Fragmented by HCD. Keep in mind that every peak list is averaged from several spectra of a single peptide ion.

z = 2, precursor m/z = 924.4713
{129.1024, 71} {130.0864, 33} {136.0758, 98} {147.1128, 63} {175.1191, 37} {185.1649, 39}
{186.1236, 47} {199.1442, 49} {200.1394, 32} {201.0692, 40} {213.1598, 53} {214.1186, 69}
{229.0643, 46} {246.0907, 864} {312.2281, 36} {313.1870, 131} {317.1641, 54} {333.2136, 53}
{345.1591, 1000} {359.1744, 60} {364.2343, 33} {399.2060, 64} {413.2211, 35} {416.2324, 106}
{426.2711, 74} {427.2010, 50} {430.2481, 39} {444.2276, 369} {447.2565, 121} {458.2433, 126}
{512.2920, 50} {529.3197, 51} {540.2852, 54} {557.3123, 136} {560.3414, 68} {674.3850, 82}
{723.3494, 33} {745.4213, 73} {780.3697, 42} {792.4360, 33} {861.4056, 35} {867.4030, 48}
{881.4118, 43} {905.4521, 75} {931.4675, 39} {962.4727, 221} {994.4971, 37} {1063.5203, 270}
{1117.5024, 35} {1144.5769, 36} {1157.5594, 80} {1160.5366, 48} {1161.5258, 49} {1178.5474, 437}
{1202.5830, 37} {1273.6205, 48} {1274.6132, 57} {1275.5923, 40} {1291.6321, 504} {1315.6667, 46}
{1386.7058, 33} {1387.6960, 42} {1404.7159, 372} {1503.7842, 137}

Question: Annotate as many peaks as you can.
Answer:
- b3, 345.1591
- b2, 246.0907
- y12, 1291.6321
- y11, 1178.5474
- y13, 1404.7159
- b4, 444.2276
- y10, 1063.5203
- y9, 962.4727
- y14, 1503.7842
- b5, 557.3123
- internal NVV, 313.1870
- y4, 447.2565
- a4, 416.2324
- y6, 674.3850
- y8, 905.4521
- internal NVVI, 426.2711
- y7, 745.4213
- y1-H2O, 129.1024
- internal NV, 214.1186
- y5, 560.3414
- y1, 147.1128
- y12-NH3, 1274.6132
- b5-NH3, 540.2852
- a3, 317.1641
- y3, 333.2136
- internal VI, 213.1598
- a5, 529.3197
- b4-NH3, 427.2010
- internal VV, 199.1442
- y11-NH3, 1161.5258
- y11-H2O, 1160.5366
- y12-H2O, 1273.6205
- internal NV-CO, 186.1236
- b2-NH3, 229.0643
- y13-NH3, 1387.6960
- internal VI-CO, 185.1649
- internal VVI, 312.2281
- internal ANLN, 413.2211
- y13-H2O, 1386.7058
- y1-NH3, 130.0864

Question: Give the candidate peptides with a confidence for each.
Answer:
#1 MNVVILDTGC[Carbamidomethyl]ANLNSVK 99%

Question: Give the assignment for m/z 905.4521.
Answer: The identity of the m/z 905.4521 peak is y8: the last 8 residues (CANLNSVK), charge 1+.